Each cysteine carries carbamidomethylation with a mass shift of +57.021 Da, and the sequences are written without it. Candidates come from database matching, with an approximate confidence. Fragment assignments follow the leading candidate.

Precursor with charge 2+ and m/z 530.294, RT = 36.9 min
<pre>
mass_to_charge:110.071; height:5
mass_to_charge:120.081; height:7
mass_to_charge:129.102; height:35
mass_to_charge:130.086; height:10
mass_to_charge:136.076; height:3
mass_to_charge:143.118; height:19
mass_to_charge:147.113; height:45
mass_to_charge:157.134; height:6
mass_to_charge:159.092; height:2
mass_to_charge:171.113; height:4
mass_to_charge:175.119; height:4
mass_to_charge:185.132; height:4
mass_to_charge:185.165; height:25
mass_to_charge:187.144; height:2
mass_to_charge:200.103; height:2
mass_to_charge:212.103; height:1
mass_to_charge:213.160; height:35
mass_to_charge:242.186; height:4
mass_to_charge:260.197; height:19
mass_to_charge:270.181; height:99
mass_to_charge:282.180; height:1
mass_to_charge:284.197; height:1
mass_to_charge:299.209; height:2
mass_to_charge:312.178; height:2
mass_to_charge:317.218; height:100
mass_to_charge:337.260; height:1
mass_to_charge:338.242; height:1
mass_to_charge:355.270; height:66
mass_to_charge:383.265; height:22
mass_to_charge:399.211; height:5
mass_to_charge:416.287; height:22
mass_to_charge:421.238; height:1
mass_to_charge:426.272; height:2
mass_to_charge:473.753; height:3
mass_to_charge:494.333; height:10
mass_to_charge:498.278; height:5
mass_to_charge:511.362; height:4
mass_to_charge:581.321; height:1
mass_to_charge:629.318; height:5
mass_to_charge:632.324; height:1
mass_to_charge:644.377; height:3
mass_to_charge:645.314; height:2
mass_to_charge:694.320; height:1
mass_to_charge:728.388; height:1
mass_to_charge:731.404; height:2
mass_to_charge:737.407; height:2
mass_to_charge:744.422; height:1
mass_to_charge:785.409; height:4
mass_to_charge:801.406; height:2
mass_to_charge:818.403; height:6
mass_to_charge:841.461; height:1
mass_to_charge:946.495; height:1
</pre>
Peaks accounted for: 147.113 = y1+ +K, 632.324 = y6+, 818.403 = y7+ +W, 946.495 = y8+ +K, 473.753 = y8++, 242.186 = b2+ +IK, 129.102 = y1-H2O+, 130.086 = y1-NH3+, 159.092 = Imm-W
Match: IKWDDLAAK 90%
PTMs: none
Elemental formula: C49H78N12O14
Bond coverage: 4 of 8
Organism: Mus musculus
Stretches of unproven order: D4-A8

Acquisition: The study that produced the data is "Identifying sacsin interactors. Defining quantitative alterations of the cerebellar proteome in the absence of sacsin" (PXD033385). Species in the dataset: Homo sapiens and Mus musculus. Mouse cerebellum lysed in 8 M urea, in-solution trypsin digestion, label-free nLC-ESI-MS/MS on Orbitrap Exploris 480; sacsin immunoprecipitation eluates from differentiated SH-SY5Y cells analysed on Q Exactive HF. Recorded for this sample: strain: C57BL/6; material: cerebellum; genotype: wild type; extract: whole tissue lysate (8 M urea); method: Orbitrap Exploris 480. Proteolysis: trypsin. Fragmented using HCD.